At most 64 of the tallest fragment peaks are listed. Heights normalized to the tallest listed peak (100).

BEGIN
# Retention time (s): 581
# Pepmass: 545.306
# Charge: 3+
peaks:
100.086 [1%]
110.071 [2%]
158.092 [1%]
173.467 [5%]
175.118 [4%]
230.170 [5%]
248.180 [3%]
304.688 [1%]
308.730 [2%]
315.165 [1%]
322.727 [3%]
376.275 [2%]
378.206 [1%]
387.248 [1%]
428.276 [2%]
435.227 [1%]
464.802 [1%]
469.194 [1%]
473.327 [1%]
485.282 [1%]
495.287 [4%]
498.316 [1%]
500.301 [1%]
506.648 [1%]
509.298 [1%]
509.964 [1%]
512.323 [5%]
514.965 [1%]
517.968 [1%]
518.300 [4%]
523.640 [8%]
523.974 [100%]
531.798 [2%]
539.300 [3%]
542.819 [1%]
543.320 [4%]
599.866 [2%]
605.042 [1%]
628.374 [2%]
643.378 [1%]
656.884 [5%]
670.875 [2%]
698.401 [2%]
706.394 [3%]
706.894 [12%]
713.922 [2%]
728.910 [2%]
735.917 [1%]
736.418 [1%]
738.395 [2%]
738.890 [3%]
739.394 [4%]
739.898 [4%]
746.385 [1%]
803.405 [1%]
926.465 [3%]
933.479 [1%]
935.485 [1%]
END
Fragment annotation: {"175.118": "y1 +R", "322.727": "b2(2+) +(+229.16)-GK(+229.16)", "428.276": "b4(2+) +PN", "543.320": "b6(2+) +TE", "599.866": "b7(2+) +L", "628.374": "b8(2+) +G", "656.884": "b9(2+) +G", "158.092": "y1-NH3", "485.282": "y5-CH4SO", "926.465": "y9-CH4SO", "523.974": "p-CH4SO(3+)", "539.300": "p-H2O(3+)", "230.170": "whole tag"}
Proposed sequence: (+229.16)-GK(+229.16)PNTELGGM(+15.99)R (very likely, 90%)
Modified residues: a TMT 6/10/11-plex tag on the N-terminus, a TMT 6/10/11-plex tag on K2 and oxidation on M10 | Elemental formula: C63[13C]8H122N18[15N]2O21S | Theoretical neutral mass: 1632.9023 Da | Bond coverage: 7 of 10 | From protein: mRNA 3'-end-processing protein RNA14 (CTHT_0016880, G0S2D8)

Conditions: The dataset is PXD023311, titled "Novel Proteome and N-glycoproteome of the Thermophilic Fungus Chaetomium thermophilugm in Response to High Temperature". The sample material stems from Thermochaetoides thermophila. The sample: strain: CGMCC 3.17990; material: mycelium; medium: CCM medium; time: 3 days growth; temperature: 30, 50 and 55 °C mixed in one TMT set; fraction: 12. Cleaved with trypsin. Instrument: Q Exactive Plus; fragmentation: HCD.